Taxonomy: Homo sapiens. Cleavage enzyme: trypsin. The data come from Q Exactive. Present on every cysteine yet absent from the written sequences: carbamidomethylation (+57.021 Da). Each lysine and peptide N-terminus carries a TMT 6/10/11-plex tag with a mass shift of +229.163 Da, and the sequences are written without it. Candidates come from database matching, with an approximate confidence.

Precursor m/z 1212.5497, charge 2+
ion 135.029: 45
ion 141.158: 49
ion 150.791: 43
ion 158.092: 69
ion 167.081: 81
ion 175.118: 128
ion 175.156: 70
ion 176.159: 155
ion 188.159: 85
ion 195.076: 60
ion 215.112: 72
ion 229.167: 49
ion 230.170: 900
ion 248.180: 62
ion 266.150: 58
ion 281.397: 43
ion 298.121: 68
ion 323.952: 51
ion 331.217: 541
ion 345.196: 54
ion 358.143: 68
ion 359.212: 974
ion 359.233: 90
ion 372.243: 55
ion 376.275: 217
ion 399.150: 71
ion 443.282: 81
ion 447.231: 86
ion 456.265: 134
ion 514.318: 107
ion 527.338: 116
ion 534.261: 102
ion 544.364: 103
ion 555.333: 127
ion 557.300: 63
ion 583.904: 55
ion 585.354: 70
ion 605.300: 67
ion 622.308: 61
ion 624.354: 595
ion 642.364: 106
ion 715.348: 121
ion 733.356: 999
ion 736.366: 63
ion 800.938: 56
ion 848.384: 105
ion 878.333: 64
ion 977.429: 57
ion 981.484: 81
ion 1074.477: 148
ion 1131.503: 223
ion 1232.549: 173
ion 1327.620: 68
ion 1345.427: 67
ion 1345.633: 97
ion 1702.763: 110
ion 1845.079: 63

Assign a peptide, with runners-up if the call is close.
{"EPVS(ph)PMELTGPEDGAASSGAGR": "99%"}

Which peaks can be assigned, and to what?
  733.356 y9
  359.212 b1
  230.170 intact tag
  624.354 b4-H3PO4
  331.217 a1
  1131.503 y13
  1232.549 y14
  1074.477 y12
  456.265 b2
  175.118 y1
  555.333 b3
  715.348 y9-H2O
  527.338 a3
  1702.763 y18
  848.384 y10
  534.261 y6
  1345.633 y15
  447.231 y5
  981.484 b7-H3PO4
  215.112 y2-NH3
  399.150 internal GPED
  158.092 y1-NH3
  358.143 internal PME
  1327.620 y15-H2O
  605.300 y7
  977.429 y11

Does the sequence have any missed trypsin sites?
Count: 0.

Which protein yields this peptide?
Lysine-specific demethylase 4B (KDM4B, O94953), residues 563 to 584.